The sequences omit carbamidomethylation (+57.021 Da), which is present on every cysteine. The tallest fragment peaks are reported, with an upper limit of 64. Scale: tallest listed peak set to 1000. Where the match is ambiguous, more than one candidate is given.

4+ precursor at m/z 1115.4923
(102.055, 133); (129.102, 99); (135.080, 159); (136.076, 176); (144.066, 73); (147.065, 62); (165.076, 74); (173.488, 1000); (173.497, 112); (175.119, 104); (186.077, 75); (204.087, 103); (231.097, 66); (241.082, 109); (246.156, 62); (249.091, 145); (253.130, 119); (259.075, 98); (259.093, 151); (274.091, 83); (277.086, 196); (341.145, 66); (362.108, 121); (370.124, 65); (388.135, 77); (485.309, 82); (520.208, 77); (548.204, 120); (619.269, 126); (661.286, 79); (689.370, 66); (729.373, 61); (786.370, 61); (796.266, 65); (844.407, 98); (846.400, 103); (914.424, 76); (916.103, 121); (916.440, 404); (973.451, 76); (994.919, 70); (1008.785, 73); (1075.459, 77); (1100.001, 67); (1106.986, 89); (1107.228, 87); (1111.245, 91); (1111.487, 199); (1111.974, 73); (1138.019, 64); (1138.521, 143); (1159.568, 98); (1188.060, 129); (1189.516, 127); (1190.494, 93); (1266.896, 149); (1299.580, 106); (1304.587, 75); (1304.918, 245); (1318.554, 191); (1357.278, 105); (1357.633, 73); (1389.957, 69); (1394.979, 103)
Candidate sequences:
- M[Oxidation]EN[Deamidated]GVLGNALEGVHVEEEEGEKTEDESLVENNDNIDEEAR: 0.85
Monoisotopic mass: 4457.9413 Da
Share of listed intensity explained: 35%
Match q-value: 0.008
Source protein: Nuclear autoantigenic sperm protein (NASP, P49321)
Position in protein: 101-140
Observed mass: 4457.940 Da
Order not fixed by the main ion series: M1-E2, N3-V5, G7-E24, D25-V29, N32-D33, N34-I35, D36-E38
Annotated peaks: 102.06 (immonium E), 175.12 (y1), 246.16 (y2), 249.09 (a2), 259.08 (b2-H2O), 277.09 (b2), 370.12 (int EEE-H2O), 388.14 (int EEE), 520.21 (a5), 548.20 (b5), 619.27 (y5), 661.29 (b6), 846.40 (y7), 1075.46 (y9), 1111.25 (prec-NH3++++), 1111.49 (b21-H2O++), 1111.97 (b21-NH3++), 1189.52 (y10), 1266.90 (y34+++), 1299.58 (b24++), 1304.59 (y35+++), 1304.92 (y35+++ isotope), 1318.55 (y11)

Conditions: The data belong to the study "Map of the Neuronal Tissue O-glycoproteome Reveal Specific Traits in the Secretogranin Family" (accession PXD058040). In terms of species, the sample is from Homo sapiens. Recorded for this sample: strain: SH-SY5Y; material: conditioned culture medium (secretome); genotype: wild type; medium: serum-free RPMI. The proteins were cleaved with trypsin. Data were collected with HCD fragmentation on Orbitrap Fusion.